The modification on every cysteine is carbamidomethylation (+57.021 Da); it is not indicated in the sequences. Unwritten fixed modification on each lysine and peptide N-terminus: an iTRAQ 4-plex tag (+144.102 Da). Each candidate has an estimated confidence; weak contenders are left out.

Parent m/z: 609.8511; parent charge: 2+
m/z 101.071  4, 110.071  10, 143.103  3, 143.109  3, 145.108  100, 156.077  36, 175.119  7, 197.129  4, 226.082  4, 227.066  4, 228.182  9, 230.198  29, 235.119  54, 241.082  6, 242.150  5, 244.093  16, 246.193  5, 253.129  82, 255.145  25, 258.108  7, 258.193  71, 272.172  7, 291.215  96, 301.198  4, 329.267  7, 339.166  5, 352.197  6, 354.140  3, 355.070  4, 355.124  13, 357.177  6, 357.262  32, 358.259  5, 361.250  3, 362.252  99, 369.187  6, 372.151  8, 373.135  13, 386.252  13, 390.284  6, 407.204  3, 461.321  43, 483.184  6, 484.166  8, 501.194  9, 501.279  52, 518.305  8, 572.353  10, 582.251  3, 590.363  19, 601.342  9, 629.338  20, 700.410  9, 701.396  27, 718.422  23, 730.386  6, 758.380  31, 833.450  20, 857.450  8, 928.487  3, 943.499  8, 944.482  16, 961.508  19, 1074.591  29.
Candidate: IQDQEVAK (confidence 0.99)
Modified residues: only the fixed ones; Calculated mass: 1217.6859 Da; Bonds covered: 7 of 7; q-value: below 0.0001; Organism: Mus musculus; Stretches of unproven order: none
Fragment ions:
101.071  immonium Q
145.108  whole tag
230.198  a1+
244.093  int(QD)
258.108  int(QE)
258.193  b1+
291.215  y1+
339.166  int(QEV-H2O)
355.124  int(DQE-H2O)
357.177  int(QEV)
358.259  a2+
362.252  y2+
372.151  int(QDQ)
373.135  int(DQE)
386.252  b2+
461.321  y3+
501.194  int(QDQE)
501.279  b3+
572.353  y4-H2O+
590.363  y4+
601.342  p-NH3++
629.338  b4+
700.410  y5-H2O+
701.396  y5-NH3+
718.422  y5+
730.386  a5+
758.380  b5+
833.450  y6+
857.450  b6+
928.487  b7+
943.499  y7-H2O+
944.482  y7-NH3+
961.508  y7+

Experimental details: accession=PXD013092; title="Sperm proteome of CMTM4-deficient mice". This one is from Mus musculus. Recorded for this sample: material: sperm; itraq mix: Cmtm4 knockout and wild type. Proteins were subjected to digestion with trypsin. Instrument used: Q Exactive.